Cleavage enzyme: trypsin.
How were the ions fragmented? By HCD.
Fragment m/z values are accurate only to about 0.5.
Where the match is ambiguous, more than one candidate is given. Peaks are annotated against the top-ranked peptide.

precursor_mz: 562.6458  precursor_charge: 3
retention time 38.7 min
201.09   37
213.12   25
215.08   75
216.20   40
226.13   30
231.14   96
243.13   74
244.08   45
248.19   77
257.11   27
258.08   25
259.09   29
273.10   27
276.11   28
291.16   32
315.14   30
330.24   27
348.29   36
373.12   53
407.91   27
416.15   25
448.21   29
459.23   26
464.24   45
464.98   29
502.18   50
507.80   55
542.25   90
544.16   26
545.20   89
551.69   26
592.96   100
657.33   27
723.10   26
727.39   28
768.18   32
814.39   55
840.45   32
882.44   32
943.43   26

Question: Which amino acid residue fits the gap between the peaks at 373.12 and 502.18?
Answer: The match is glutamate (E): gap 129.06, residue mass 129.04.

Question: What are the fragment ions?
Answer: 542.25 [y_5] | 727.39 [y_7 +GK] | 814.39 [y_8 +S] | 407.91 [y_8++] | 464.24 [y_9++ +L] | 507.80 [y_10++ +S] | 592.96 [y_12++ +GL] | 657.33 [y_13++ +E] | 259.09 [b_2 +[-17.0265]-QF] | 373.12 [b_3 +N] | 502.18 [b_4 +E] | 257.11 [y_2-H2O] | 231.14 [a_2]

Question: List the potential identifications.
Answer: [-17.0265]-QFNEGLSLSGKPLGKK - firm

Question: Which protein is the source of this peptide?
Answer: Bifunctional homocysteine S-methyltransferase/5,10-methylenetetrahydrofolate reductase (yitJ, O06745), residues 441 to 456.

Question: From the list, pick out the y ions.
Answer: y5, y7, y8, y9, y10, y12 and y13.

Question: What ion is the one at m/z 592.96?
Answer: mz=592.96; ion=y_12++; description=the last 12 residues (GLSLSGKPLGKK), charge 2+

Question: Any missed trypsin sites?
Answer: It contains 1, located after K15.